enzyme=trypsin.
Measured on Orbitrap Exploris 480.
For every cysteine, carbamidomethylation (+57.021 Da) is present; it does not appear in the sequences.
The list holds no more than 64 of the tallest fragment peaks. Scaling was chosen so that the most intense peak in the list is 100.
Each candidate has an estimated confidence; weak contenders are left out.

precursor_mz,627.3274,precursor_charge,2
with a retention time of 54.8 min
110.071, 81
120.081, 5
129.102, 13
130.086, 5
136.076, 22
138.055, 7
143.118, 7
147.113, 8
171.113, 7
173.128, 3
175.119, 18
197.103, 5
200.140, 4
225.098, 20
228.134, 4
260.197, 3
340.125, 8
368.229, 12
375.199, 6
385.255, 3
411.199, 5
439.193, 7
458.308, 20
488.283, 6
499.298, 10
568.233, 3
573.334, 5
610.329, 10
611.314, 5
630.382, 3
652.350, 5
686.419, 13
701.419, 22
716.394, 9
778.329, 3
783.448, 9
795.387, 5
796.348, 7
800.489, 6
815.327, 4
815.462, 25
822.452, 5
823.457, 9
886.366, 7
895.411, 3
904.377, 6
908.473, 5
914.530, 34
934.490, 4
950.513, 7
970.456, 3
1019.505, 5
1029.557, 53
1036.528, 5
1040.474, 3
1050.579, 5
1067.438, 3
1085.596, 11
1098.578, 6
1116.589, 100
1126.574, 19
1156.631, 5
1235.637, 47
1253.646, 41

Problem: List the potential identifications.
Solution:
- HSDVELDVLAR: 0.99

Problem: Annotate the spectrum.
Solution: imm(H) = 110.071, y1 = 175.119, a2 = 197.103, b2 = 225.098, b3 = 340.125, a4 = 411.199, b4 = 439.193, y4 = 458.308, b5 = 568.233, y5 = 573.334, y6 = 686.419, b7-H2O = 778.329, b7 = 796.348, y7 = 815.462, b8 = 895.411, y8 = 914.530, y9 = 1029.557, y10-H2O = 1098.578, y10 = 1116.589, precursor = 1253.646

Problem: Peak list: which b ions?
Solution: b2, b3, b4, b5, b7 and b8.

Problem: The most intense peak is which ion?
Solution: The annotation at m/z 1116.589 is y10, which stands for the last 10 residues (SDVELDVLAR), charge 1+.

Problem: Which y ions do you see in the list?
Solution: y1, y4, y5, y6, y7, y8, y9 and y10.